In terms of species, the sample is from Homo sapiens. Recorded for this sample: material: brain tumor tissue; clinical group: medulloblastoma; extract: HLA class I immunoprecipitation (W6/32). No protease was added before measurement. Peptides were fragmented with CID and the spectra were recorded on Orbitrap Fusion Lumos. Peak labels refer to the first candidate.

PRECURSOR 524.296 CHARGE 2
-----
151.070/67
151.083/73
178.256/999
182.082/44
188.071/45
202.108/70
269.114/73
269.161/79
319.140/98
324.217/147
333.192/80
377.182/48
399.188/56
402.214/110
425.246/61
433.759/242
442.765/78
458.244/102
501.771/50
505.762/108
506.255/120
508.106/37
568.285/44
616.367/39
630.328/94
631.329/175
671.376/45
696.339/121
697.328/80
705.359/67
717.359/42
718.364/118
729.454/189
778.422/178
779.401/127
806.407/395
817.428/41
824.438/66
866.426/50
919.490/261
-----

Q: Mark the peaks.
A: 806.407 [y7], 919.490 [y8], 433.759 [b8(2+)], 729.454 [b7], 319.140 [y2], 705.359 [y6], 425.246 [b8-NH3(2+)], 182.082 [y1], 616.367 [b6]

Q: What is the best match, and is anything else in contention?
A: KITSSVLHY
Reliability: 99%

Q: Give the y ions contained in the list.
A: y1, y2, y6, y7 and y8.

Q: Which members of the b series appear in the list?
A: b6, b7 and b8.